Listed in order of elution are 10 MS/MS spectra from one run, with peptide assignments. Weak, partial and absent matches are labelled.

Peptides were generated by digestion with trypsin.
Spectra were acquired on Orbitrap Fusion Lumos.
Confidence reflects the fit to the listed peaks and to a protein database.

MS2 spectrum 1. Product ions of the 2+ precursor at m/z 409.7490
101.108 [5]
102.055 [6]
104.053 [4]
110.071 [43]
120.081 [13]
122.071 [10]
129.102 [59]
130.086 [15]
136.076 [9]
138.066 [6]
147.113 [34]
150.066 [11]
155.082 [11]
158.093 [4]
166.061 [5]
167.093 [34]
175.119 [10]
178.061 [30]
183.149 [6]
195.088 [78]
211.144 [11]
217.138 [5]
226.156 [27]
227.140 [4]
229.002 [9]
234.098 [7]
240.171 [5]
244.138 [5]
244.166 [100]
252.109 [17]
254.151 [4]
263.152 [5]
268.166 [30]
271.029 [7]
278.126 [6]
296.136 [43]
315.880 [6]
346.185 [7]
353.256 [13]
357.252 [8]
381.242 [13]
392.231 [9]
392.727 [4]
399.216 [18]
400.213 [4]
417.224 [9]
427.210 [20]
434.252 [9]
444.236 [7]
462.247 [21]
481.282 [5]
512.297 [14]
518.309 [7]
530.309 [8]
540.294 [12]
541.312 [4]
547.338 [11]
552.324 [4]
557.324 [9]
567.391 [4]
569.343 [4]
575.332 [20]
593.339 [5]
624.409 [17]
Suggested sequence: GHGPLLPK
Estimated probability: 90%
Alternatives: -
Peaks accounted for: 101.11 imm K | 110.07 imm H | 129.10 y(1)-H2O | 130.09 y(1)-NH3 | 147.11 y(1) | 155.08 internal GP | 167.09 a(2) | 183.15 internal PL-CO | 195.09 b(2) | 211.14 internal PL | 226.16 y(2)-H2O | 227.14 y(2)-NH3 | 234.10 b(3)-H2O | 244.17 y(2) | 252.11 b(3) | 268.17 internal GPL | 357.25 y(3) | 434.25 a(5) | 444.24 b(5)-H2O | 462.25 b(5) | 547.34 a(6) | 557.32 b(6)-H2O | 567.39 y(5) | 575.33 b(6) | 624.41 y(6)

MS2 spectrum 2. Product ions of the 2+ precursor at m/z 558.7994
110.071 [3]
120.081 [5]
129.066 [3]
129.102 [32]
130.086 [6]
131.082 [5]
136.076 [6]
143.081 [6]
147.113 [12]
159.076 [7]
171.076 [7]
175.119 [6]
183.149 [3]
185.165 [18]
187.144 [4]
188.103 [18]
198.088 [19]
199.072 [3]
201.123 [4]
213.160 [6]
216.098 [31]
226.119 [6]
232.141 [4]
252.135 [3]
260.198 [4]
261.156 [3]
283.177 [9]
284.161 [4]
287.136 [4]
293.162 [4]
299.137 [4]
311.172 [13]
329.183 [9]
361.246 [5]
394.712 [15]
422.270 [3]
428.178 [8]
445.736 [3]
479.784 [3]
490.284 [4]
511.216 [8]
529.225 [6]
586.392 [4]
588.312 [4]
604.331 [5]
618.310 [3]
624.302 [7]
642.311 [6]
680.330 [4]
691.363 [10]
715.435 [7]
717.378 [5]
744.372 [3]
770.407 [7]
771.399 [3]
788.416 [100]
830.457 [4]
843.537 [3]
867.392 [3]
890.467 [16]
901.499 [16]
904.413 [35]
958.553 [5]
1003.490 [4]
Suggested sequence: NTLPSNETLK
Estimated probability: 99%
Alternatives: -
Peaks accounted for: 129.10 y(1)-H2O | 130.09 y(1)-NH3 | 147.11 y(1) | 188.10 a(2) | 198.09 b(2)-H2O | 199.07 b(2)-NH3 | 216.10 b(2) | 260.20 y(2) | 299.14 internal PSN | 311.17 b(3)-H2O | 329.18 b(3) | 361.25 y(3) | 394.71 y(7)^2+ | 428.18 internal PSNE | 490.28 y(4) | 529.23 internal PSNET | 604.33 y(5) | 642.31 internal PSNETL | 691.36 y(6) | 770.41 y(7)-H2O | 788.42 y(7) | 901.50 y(8)

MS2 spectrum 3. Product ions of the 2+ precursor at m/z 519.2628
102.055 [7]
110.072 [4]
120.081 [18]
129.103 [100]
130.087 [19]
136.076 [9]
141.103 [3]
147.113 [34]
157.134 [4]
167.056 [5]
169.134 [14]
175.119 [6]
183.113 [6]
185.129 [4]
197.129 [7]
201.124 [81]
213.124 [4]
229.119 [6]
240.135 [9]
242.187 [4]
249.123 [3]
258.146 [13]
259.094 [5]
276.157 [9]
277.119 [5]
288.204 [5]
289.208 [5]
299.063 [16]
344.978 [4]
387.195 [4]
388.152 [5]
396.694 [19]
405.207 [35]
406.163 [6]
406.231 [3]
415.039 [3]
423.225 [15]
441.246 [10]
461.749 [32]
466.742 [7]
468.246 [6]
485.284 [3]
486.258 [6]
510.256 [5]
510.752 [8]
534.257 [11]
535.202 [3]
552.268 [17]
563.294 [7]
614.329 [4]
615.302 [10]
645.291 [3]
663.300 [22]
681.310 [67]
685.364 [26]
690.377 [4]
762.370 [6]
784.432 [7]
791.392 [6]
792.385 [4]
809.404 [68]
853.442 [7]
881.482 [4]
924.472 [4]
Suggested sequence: KIDEFEEK
Estimated probability: 75%
Alternatives: -
Peaks accounted for: 102.06 imm E | 120.08 imm F | 129.10 y(1)-H2O | 130.09 y(1)-NH3 | 147.11 y(1) | 242.19 b(2) | 258.15 y(2)-H2O | 276.16 y(2) | 388.15 internal EFE-H2O | 406.16 internal EFE | 468.25 b(4)-H2O | 486.26 b(4) | 510.26 parent-H2O^2+ | 510.75 parent-NH3^2+ | 534.26 y(4)-H2O | 535.20 internal EFEE | 552.27 y(4) | 663.30 y(5)-H2O | 681.31 y(5) | 762.37 b(6)

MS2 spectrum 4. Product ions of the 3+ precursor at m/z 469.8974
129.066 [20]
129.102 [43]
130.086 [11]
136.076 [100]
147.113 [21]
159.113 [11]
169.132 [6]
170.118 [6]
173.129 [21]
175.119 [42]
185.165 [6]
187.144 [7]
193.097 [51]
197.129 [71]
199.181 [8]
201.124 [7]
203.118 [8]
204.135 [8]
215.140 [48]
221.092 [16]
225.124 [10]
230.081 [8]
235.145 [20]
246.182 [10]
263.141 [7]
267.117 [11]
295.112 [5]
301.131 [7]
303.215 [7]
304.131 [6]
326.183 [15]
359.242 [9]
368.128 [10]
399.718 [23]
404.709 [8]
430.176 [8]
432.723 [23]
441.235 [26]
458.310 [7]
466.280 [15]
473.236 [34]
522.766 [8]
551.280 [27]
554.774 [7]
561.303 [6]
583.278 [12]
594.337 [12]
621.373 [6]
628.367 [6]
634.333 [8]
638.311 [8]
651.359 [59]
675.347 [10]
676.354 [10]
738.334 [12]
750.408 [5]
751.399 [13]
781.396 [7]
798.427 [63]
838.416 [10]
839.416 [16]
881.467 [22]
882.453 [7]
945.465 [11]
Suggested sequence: no peptide assigned

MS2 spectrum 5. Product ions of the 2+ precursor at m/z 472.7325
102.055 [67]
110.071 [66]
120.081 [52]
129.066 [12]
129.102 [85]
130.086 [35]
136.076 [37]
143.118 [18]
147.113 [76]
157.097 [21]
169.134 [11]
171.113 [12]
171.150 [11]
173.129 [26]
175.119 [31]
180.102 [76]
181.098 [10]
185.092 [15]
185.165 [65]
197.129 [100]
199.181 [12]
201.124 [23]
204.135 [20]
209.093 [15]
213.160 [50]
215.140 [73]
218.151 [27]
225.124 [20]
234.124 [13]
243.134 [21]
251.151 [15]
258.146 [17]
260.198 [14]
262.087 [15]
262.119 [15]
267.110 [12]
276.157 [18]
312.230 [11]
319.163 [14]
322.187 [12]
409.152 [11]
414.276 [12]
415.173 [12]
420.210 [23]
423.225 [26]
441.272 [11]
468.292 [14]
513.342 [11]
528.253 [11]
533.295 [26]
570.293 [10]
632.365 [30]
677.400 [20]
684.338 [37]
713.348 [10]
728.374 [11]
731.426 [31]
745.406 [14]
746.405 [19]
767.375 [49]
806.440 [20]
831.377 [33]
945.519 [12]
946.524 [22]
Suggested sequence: IM(ox)NFFEK
Estimated probability: 98%
Alternatives: -
Peaks accounted for: 102.06 imm E | 120.08 imm F | 129.10 y(1)-H2O | 130.09 y(1)-NH3 | 147.11 y(1) | 197.13 b(2)-CH4SO | 258.15 y(2)-H2O | 276.16 y(2) | 423.23 y(3) | 570.29 y(4) | 684.34 y(5) | 767.38 y(6)-CH4SO | 831.38 y(6)

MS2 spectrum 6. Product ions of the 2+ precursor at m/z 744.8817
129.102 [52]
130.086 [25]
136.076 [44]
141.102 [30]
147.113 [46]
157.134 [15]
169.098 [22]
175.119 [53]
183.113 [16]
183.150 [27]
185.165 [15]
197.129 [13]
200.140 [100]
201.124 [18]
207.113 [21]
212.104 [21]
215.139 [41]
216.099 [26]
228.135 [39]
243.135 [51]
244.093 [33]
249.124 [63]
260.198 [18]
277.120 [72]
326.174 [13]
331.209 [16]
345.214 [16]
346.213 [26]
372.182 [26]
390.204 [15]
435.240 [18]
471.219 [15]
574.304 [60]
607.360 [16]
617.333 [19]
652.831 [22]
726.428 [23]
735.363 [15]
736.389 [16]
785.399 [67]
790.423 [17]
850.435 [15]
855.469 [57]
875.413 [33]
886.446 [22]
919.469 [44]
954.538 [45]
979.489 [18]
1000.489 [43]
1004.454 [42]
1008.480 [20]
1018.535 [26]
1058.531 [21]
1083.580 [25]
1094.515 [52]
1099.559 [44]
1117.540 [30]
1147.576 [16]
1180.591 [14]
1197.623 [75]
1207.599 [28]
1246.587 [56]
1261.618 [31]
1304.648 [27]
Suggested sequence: EFIVNTPNPMAQK
Estimated probability: 99%
Alternatives: -
Peaks accounted for: 129.10 y(1)-H2O | 130.09 y(1)-NH3 | 147.11 y(1) | 249.12 a(2) | 277.12 b(2) | 346.21 y(3) | 390.20 b(3) | 574.30 y(5) | 785.40 y(7) | 886.45 y(8) | 1000.49 y(9) | 1099.56 y(10)

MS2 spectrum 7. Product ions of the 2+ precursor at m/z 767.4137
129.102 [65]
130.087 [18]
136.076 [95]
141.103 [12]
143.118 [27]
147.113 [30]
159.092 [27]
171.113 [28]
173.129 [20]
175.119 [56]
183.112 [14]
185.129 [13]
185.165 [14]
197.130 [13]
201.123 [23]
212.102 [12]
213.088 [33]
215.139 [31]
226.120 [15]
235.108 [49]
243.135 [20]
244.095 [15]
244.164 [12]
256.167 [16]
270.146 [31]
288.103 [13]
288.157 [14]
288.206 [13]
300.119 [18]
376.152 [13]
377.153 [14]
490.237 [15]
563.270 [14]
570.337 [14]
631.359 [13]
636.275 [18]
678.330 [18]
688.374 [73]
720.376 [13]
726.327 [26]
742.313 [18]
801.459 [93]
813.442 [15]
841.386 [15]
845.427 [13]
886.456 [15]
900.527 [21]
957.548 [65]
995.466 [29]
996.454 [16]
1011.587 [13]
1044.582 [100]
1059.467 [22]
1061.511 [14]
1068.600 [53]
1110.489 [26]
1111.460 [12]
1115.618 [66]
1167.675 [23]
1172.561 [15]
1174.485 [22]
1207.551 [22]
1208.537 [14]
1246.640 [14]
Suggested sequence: LSSMASGVIGTLQNR
Estimated probability: 90%
Alternatives: -
Peaks accounted for: 173.13 a(2) | 175.12 y(1) | 183.11 b(2)-H2O | 201.12 b(2) | 270.15 b(3)-H2O | 288.16 b(3) | 377.15 internal SSMA | 490.24 b(5) | 631.36 y(5) | 688.37 y(6) | 801.46 y(7) | 900.53 y(8) | 957.55 y(9) | 1044.58 y(10) | 1115.62 y(11)

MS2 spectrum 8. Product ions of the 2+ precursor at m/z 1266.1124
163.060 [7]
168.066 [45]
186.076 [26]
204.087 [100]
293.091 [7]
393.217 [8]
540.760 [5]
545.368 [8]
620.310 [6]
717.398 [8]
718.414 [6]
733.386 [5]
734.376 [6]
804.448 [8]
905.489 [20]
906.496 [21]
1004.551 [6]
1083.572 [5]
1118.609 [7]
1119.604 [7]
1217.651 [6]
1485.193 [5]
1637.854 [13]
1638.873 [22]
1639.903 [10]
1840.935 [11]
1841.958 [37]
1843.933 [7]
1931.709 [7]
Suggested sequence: not identified

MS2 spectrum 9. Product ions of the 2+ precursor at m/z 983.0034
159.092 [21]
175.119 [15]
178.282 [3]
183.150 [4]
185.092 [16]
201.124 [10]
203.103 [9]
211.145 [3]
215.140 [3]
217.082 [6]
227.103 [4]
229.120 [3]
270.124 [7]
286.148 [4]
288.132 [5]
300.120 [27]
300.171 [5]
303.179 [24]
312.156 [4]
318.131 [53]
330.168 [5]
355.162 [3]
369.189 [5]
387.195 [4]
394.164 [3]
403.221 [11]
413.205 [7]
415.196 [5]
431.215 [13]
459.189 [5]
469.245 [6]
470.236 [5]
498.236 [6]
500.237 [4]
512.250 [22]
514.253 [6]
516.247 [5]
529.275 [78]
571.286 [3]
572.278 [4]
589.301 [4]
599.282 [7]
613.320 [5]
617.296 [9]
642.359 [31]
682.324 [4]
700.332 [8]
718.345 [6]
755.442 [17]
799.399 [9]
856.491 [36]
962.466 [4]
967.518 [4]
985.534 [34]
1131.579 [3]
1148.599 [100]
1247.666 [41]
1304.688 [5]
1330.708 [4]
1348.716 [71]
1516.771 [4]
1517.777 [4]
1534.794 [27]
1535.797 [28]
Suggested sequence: not identified

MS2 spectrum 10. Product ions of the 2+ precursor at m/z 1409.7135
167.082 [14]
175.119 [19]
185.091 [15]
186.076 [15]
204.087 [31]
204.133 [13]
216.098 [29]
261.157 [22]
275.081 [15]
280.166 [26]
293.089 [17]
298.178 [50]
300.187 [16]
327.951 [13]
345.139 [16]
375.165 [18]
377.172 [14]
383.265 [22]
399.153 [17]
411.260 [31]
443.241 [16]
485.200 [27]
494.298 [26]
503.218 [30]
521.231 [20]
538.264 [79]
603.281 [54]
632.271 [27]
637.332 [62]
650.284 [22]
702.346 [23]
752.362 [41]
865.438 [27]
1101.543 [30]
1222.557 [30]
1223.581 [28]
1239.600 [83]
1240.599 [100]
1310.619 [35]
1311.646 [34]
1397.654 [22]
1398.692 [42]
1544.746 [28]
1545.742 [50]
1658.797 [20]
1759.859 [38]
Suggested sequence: SQETGFPSLITIFSAPNYLDVYNNK
Estimated probability: 90%
Alternatives: -
Peaks accounted for: 167.08 internal PS-H2O | 185.09 internal PS | 216.10 b(2) | 261.16 y(2) | 280.17 internal PSL-H2O | 298.18 internal PSL | 345.14 b(3) | 375.17 internal PNY | 411.26 internal PSLI | 485.20 b(5)-H2O | 503.22 b(5) | 521.23 y(4)-NH3 | 538.26 y(4) | 603.28 internal PNYLD | 632.27 b(6)-H2O | 637.33 y(5) | 650.28 b(6) | 702.35 internal PNYLDV | 752.36 y(6) | 865.44 y(7) | 1222.56 y(10)-NH3 | 1239.60 y(10) | 1240.60 y(10) 13C | 1310.62 y(11) | 1397.65 y(12) | 1544.75 y(13) | 1545.74 y(13) 13C